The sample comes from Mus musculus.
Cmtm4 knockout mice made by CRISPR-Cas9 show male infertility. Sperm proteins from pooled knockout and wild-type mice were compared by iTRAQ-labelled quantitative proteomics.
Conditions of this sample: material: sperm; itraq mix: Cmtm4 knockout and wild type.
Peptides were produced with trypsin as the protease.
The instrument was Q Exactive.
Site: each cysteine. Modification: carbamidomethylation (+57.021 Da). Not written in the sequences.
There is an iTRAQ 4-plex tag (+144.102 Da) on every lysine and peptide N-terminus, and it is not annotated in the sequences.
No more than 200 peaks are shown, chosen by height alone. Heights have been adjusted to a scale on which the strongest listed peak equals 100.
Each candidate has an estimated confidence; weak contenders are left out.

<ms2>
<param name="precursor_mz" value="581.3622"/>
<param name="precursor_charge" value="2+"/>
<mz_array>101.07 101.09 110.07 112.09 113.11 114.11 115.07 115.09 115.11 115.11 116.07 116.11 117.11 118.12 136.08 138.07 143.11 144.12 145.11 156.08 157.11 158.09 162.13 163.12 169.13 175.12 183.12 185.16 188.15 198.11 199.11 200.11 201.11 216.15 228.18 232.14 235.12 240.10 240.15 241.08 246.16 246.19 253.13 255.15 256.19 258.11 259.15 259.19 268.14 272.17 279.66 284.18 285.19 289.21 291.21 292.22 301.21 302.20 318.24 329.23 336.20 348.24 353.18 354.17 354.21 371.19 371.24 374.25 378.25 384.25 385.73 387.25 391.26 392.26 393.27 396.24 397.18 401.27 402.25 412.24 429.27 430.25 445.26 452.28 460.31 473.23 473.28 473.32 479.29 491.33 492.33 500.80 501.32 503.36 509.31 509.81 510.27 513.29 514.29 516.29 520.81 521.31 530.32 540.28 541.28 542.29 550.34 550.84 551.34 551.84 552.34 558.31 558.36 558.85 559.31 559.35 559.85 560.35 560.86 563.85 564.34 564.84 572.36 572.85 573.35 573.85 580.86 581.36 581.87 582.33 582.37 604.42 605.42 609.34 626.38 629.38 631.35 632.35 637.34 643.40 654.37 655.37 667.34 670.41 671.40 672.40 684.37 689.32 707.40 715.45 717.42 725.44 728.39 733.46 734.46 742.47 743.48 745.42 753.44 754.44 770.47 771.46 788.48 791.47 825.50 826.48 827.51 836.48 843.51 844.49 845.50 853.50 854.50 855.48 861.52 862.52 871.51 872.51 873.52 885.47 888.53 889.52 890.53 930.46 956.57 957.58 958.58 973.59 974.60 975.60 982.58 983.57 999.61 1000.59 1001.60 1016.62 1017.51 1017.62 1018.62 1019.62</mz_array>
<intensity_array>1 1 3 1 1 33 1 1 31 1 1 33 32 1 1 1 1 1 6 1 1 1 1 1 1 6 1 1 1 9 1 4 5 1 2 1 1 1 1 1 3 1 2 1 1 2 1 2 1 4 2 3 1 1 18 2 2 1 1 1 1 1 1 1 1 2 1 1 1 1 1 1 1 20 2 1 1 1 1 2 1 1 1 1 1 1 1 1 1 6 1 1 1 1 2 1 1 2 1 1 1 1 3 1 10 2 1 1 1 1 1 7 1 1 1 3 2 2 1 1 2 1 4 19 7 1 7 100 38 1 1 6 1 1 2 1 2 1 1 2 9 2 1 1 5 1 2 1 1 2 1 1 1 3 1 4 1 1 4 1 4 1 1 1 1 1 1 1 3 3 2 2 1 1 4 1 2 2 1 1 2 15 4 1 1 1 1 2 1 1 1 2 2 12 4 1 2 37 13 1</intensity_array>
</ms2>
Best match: RQELVTK
Match confidence: 99%
PTMs: only the fixed ones; Matched intensity: 65%; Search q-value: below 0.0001; Protein's organism: Mus musculus; Measured neutral mass: 1160.710 Da
Interpreted peaks:
- immonium Q, 101.07
- immonium R-NH3, 112.09
- reporter ion, 114.11
- reporter ion, 115.11
- reporter ion, 115.11
- reporter ion, 116.11
- reporter ion, 117.11
- reporter ion isotope, 118.12
- intact tag, 145.11
- int. QE-H2O, 240.10
- int. QE, 258.11
- y_1, 291.21
- y_1 isotope, 292.22
- b_1, 301.21
- b_4 2+, 336.20
- int. QEL-H2O, 353.18
- int. QEL, 371.19
- y_2-H2O, 374.25
- b_5 2+, 385.73
- y_2, 392.26
- y_2 isotope, 393.27
- a_2, 401.27
- b_2-NH3, 412.24
- b_2, 429.27
- y_3-H2O, 473.32
- y_3, 491.33
- y_3 isotope, 492.33
- a_3, 530.32
- b_3-NH3, 541.28
- b_3-NH3 isotope, 542.29
- b_3, 558.31
- b_3 isotope, 559.31
- p-H2O 2+, 572.36
- p-NH3 2+, 572.85
- p-NH3 2+ isotope, 573.35
- p-NH3 2+ 2nd isotope, 573.85
- p 2+, 581.36
- p 2+ isotope, 581.87
- p 2+ 2nd isotope, 582.37
- y_4, 604.42
- y_4 isotope, 605.42
- a_4, 643.40
- b_4-NH3, 654.37
- b_4-NH3 isotope, 655.37
- b_4, 671.40
- b_4 isotope, 672.40
- y_5-H2O, 715.45
- y_5, 733.46
- y_5 isotope, 734.46
- a_5, 742.47
- a_5 isotope, 743.48
- b_5-NH3, 753.44
- b_5-NH3 isotope, 754.44
- b_5, 770.47
- b_5 isotope, 771.46
- y_6-H2O, 843.51
- y_6-NH3, 844.49
- y_6-NH3 isotope, 845.50
- b_6-H2O, 853.50
- y_6, 861.52
- y_6 isotope, 862.52
- b_6, 871.51